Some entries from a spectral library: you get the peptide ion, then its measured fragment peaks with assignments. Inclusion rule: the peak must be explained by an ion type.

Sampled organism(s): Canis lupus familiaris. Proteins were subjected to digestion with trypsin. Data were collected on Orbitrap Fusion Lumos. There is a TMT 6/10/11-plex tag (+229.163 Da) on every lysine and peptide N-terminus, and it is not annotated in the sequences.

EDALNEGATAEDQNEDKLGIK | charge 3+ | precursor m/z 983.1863
[230.170, 89] = cleaved tag; [359.213, 20] = b1; [376.276, 45] = y1
[474.240, 100] = b2; [489.362, 13] = y2; [508.865, 65] = y5 2+
[545.277, 38] = b3; [546.381, 38] = y3; [630.900, 11] = y7 2+
[658.360, 32] = b4; [659.467, 26] = y4; [687.923, 17] = y8 2+
[743.439, 24] = y9-NH3 2+; [751.948, 28] = y9 2+; [772.404, 37] = b5
[873.990, 11] = y11 2+; [901.447, 27] = b6; [958.466, 31] = b7
[960.030, 16] = y13 2+; [977.180, 14] = parent-H2O 3+; [977.513, 32] = parent-NH3 3+
[1029.504, 20] = b8; [1130.548, 11] = b9; [1145.049, 22] = b17 2+
[1201.588, 24] = b10; [1445.654, 26] = b12; [2047.116, 24] = y15
Match confidence: 0.99

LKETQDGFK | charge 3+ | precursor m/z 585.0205
[120.080, 7] = F immonium; [230.170, 100] = cleaved tag; [315.259, 9] = a1
[343.254, 19] = b1; [350.760, 13] = b2 2+; [376.276, 51] = y1
[415.281, 24] = b3 2+; [465.805, 18] = b4 2+; [529.835, 16] = b5 2+
[579.021, 8] = parent-H2O 3+; [580.366, 85] = y3; [689.393, 11] = b8 2+
[695.393, 19] = y4; [705.906, 24] = y8 2+; [801.558, 15] = a3
[823.450, 13] = y5; [924.501, 18] = y6; [1053.546, 9] = y7
[1173.687, 71] = b6; [1230.712, 23] = b7
Match confidence: 0.99

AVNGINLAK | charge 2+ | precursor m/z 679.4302
[230.170, 100] = cleaved tag; [273.212, 27] = a1; [301.207, 35] = b1
[372.281, 10] = a2; [376.276, 71] = y1; [400.275, 19] = b2
[447.313, 28] = y2; [514.320, 11] = b3; [571.341, 23] = b4
[656.432, 15] = y4-H2O; [670.918, 25] = parent-NH3 2+; [674.438, 18] = y4
[684.424, 19] = b5; [798.467, 17] = b6; [844.549, 22] = y6
[911.552, 14] = b7; [941.554, 7] = y7-NH3; [958.590, 18] = y7
[1057.657, 11] = y8
Match confidence: 0.99

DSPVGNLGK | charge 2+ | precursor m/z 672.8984
[169.134, 6] = internal PV-CO; [185.092, 4] = internal SP; [197.128, 4] = internal PV
[230.170, 100] = cleaved tag; [345.198, 91] = b1; [368.193, 6] = internal PVGN
[376.276, 37] = y1; [404.235, 45] = a2; [414.220, 4] = b2-H2O
[432.229, 64] = b2; [433.297, 72] = y2; [511.273, 7] = b3-H2O
[529.284, 9] = b3; [546.382, 31] = y3; [600.357, 25] = a4
[628.352, 34] = b4; [643.396, 7] = y4-NH3; [660.424, 23] = y4
[685.373, 16] = b5; [717.447, 77] = y5; [771.426, 11] = a6
[799.416, 55] = b6; [816.515, 20] = y6; [884.507, 12] = a7
[912.500, 24] = b7; [913.568, 75] = y7; [969.521, 15] = b8
[982.587, 4] = y8-H2O; [983.566, 6] = y8-NH3; [1000.601, 61] = y8
Match confidence: 0.99

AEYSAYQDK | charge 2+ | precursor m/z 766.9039
[230.170, 100] = cleaved tag; [273.212, 14] = a1; [301.207, 21] = b1
[376.276, 69] = y1; [402.255, 8] = a2; [430.250, 47] = b2
[491.302, 12] = y2; [565.319, 8] = a3; [593.316, 10] = b3
[619.362, 14] = y3; [652.352, 8] = a4; [680.344, 21] = b4
[723.389, 7] = a5; [751.382, 17] = b5; [758.396, 8] = parent-NH3 2+
[782.425, 12] = y4; [853.460, 7] = y5; [940.494, 13] = y6
[1157.527, 11] = b8
Match confidence: 0.99

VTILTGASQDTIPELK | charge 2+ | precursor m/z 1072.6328
[230.170, 56] = cleaved tag; [301.244, 20] = a1; [329.239, 36] = b1
[331.125, 7] = internal SQD; [376.276, 35] = y1; [430.286, 49] = b2
[489.360, 26] = y2; [515.374, 7] = a3; [525.360, 9] = b3-H2O
[543.371, 35] = b3; [656.455, 35] = b4; [715.456, 100] = y4
[757.497, 9] = b5; [814.525, 13] = b6; [885.564, 14] = b7
[929.591, 14] = y6; [1064.125, 10] = parent-NH3 2+; [1215.678, 14] = b10
Match confidence: 0.99